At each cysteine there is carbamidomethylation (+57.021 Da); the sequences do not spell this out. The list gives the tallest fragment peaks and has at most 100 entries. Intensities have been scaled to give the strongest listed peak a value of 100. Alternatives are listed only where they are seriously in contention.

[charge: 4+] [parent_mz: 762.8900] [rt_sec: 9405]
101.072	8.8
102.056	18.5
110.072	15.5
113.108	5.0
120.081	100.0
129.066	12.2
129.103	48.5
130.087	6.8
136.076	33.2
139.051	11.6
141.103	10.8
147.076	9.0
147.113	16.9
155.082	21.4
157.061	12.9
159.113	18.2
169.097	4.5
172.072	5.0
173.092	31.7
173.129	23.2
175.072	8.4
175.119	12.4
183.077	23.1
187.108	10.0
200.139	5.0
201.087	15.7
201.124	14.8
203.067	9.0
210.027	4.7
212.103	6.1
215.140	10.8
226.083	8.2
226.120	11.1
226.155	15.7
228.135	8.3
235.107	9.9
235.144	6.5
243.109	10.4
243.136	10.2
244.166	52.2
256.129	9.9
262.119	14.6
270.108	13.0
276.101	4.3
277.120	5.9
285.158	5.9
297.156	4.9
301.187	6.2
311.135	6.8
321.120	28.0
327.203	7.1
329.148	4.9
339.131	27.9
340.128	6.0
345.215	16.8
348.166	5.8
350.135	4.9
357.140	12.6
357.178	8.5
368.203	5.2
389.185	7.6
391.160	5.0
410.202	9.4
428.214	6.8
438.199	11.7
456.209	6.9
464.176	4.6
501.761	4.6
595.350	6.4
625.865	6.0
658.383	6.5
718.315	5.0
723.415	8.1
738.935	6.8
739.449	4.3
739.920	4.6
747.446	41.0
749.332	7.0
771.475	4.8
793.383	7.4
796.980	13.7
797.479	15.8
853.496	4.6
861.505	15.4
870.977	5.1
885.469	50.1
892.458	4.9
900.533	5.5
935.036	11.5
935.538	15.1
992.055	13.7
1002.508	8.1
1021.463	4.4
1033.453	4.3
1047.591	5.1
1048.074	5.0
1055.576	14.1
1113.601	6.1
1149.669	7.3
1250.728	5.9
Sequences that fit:
1. EASSVSDFN[Deamidated]QNFEVPNRIIEIANKTPK: 40%
2. EASSVSDFNQNFEVPNRIIEIANKTPK at M+1: 30%
3. EASSVSDFNQ[Deamidated]NFEVPNRIIEIANKTPK: 25%
What each peak is, taking the likeliest candidate:
147.11 → y1
244.17 → y2
345.22 → y3
771.48 → y7
747.45 → y13 2+
796.98 → y14 2+
861.51 → y15 2+
935.04 → y16 2+
992.06 → y17 2+
1113.60 → y19 2+
201.09 → b2
129.10 → y1-H2O
130.09 → y1-NH3
226.16 → y2-H2O
327.20 → y3-H2O
738.94 → y13-NH3 2+
183.08 → b2-H2O
270.11 → b3-H2O
357.14 → b4-H2O
456.21 → b5-H2O
102.06 → a1
173.09 → a2
350.14 → internal SDF
368.20 → internal PNR
391.16 → internal FN[Deamidated]Q
428.21 → internal EIAN
723.42 → internal PNRIIE
101.07 → Q immonium
120.08 → F immonium
797.48 → y14 2+ isotope
935.54 → y16 2+ isotope

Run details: The sample was obtained from Homo sapiens. Sample details: material: peripheral blood mononuclear cells; treatment: inflammatory stimulation; extract: nuclear proteins; method: Q Exactive LC-MS/MS. Proteins were digested with trypsin. Dissociation method: HCD.